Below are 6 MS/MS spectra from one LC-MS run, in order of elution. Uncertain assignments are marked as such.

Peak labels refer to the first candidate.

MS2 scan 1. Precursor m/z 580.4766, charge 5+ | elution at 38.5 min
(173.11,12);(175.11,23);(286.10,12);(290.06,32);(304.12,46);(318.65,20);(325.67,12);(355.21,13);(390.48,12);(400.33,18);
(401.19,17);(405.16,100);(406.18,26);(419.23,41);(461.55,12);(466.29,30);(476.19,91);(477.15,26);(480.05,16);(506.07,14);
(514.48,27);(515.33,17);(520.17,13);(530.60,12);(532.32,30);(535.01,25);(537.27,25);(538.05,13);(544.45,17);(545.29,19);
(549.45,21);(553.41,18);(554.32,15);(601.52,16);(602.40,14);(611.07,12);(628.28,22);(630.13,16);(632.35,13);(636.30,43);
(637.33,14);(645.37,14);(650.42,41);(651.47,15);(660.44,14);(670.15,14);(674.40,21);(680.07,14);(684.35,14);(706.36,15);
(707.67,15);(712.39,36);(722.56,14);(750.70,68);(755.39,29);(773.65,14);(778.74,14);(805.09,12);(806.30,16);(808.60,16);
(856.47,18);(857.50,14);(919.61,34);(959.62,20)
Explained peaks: 175.11 (y1 +R); 290.06 (y2 +D); 405.16 (y3 +D); 476.19 (y4 +A); 636.30 (y5 +C(cam)); 318.65 (y5 2+); 712.39 (b18 3+ or b12 2+); 406.18 (y3 isotope); 477.15 (y4 isotope); 637.33 (y5 isotope)
Possible peptides:
* IVTDLTKVHKEC(cam)C(pam)HGDLLEC(cam)ADDR: 0.15
* LVTDLTKVHKEC(cam)C(pam)HGDLLEC(cam)ADDR: 0.15
* something unlisted: 0.70
These differ only by I and L, which have the same mass.

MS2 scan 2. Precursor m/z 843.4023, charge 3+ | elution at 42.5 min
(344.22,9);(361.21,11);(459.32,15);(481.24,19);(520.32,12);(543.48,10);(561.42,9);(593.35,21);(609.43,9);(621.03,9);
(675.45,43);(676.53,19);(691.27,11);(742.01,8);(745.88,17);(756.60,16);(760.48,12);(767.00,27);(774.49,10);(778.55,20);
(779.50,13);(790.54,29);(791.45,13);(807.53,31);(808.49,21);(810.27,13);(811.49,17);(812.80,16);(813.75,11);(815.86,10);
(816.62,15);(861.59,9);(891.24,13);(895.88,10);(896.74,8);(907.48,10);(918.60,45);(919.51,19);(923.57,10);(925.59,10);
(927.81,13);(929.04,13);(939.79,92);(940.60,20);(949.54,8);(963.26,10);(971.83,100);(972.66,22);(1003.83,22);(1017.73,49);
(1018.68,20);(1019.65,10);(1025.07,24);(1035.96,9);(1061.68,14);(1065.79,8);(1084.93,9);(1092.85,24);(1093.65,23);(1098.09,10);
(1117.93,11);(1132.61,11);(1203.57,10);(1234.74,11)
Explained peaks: 361.21 (y3 +SVR); 561.42 (y5 +SI); 675.45 (y6 +N); 790.54 (y7 +D); 918.60 (y8 +Q); 1017.73 (y9 +V); 742.01 (y13 2+); 815.86 (y14 2+ +M(ox)); 971.83 (y17 2+ +PSQ); 1035.96 (y18 2+ +K); 344.22 (b3 +TEI); 459.32 (b4 +D); 756.60 (b13 2+); 927.81 (b16 2+ +VQD); 543.48 (y5-H2O); 676.53 (y6 isotope); 791.45 (y7 isotope); 919.51 (y8 isotope); 1018.68 (y9 isotope)
Possible peptides:
* TEIDKPSQM(ox)QVTDVQDNSISVR and a sodium ion in place of a proton (+21.982 Da), position not fixed by the fragments: 0.85
* something unlisted: 0.15

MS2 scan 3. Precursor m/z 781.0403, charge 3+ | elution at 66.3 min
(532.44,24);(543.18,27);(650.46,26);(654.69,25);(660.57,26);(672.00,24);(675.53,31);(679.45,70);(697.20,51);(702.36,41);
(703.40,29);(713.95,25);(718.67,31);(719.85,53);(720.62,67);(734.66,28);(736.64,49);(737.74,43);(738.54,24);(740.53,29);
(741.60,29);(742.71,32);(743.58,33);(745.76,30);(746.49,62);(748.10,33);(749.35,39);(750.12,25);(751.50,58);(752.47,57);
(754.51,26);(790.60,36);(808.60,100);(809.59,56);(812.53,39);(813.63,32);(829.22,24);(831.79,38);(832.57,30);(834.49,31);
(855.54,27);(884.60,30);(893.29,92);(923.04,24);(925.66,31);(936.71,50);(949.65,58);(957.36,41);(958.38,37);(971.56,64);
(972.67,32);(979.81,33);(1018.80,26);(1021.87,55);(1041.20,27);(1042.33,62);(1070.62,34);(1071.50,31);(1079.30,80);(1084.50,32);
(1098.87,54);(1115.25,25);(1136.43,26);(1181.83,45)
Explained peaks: 532.44 (y5); 679.45 (y6 +F); 808.60 (y7 +E); 936.71 (y8 +K); 754.51 (y12 2+); 893.29 (y14 2+ +YN); 957.36 (y15 2+ +K); 1021.87 (y16 2+ +E); 1079.30 (y17 2+ +D); 834.49 (b7); 971.56 (b8 +D(na)); 809.59 (y7 isotope); 972.67 (b8 isotope)
Possible peptides:
* IADEKYNDTFWKEFGTNIK plus a sodium ion in place of a proton (+21.982 Da), site not determined: 0.90

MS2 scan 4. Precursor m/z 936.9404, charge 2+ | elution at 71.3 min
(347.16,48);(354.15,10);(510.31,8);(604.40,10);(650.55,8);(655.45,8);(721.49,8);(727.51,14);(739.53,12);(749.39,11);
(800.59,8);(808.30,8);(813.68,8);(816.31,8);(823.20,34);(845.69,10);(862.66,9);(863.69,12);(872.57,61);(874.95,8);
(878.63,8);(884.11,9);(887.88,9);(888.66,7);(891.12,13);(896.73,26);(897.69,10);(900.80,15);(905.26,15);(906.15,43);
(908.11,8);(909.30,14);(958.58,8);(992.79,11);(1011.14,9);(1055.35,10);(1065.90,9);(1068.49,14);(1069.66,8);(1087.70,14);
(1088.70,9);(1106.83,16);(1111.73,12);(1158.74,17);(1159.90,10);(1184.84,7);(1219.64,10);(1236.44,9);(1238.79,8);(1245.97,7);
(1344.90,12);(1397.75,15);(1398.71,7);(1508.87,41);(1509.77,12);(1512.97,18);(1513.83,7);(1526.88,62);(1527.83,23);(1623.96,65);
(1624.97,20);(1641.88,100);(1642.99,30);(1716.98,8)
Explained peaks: nothing assigned
Possible peptides: unidentified

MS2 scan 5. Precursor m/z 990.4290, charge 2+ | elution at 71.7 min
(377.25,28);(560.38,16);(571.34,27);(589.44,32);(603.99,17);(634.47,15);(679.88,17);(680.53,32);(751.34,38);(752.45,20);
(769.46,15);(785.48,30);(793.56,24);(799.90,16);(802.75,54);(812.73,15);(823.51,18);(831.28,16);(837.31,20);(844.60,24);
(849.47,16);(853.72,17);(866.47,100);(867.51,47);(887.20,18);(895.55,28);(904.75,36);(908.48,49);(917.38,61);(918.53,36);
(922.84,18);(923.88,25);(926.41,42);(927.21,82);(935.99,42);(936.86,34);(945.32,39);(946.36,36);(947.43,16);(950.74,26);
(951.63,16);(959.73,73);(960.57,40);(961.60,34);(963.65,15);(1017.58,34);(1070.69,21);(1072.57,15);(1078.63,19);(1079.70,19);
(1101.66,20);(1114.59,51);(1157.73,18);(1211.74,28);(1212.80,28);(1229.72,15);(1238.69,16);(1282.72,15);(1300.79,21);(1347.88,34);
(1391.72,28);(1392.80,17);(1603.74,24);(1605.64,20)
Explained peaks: 377.25 (y3 +TEK); 589.44 (y5 +PD); 963.65 (y8 +C(cam)TL); 1229.72 (y10 +D(ca)I); 1300.79 (y11 +A); 680.53 (b5); 1017.58 (b8 +AD(ca)I); 1391.72 (b11 +C(cam)TL); 1603.74 (b13 +PD); 802.75 (b13 2+); 571.34 (y5-H2O); 785.48 (y7-H2O); 1282.72 (y11-H2O); 917.38 (y15 2+ or b15 2+); 1392.80 (b11 isotope)
Possible peptides:
* FFTFHADIC(cam)TLPDTEK and a calcium ion in place of two protons (+37.947 Da), position not fixed by the fragments: 0.40
* something unlisted: 0.60

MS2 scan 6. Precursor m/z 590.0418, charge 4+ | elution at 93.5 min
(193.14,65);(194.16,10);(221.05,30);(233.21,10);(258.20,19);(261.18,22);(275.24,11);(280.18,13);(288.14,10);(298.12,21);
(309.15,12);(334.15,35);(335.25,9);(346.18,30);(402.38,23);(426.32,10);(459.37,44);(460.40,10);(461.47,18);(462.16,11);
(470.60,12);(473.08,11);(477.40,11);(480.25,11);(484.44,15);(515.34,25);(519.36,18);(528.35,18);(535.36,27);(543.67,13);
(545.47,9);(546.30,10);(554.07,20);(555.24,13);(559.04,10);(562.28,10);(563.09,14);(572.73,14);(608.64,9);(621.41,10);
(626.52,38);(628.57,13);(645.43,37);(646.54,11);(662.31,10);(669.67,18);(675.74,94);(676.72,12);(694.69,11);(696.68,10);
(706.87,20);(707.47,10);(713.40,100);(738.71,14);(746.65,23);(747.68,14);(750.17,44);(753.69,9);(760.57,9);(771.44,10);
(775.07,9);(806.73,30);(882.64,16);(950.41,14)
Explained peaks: 275.24 (y2 +QK); 346.18 (y3 +A); 459.37 (y4 +L); 645.43 (y5 +W); 882.64 (y15 2+); 626.52 (y16 3+ +I); 675.74 (y17 3+ +F); 713.40 (y18 3+ +I); 221.05 (b2 +GY); 334.15 (b3 +I); 750.17 (b13 2+); 806.73 (b14 2+ +L); 950.41 (b16 2+ +TW); 258.20 (y2-NH3); 193.14 (a2); 460.40 (y4 isotope); 646.54 (y5 isotope)
Possible peptides:
* GYIFIDEAHITEALTWLAQK plus a calcium ion in place of two protons (+37.947 Da), site not determined: 0.90

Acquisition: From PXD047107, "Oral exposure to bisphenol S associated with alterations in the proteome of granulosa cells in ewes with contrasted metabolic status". The sample comes from Ovis aries. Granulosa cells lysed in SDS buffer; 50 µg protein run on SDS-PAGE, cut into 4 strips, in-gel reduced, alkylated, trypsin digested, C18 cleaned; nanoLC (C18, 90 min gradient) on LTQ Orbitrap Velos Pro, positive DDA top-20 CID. The proteins had been digested by trypsin. Instrument used: LTQ Orbitrap Velos. Fragment m/z values are accurate only to about 0.5.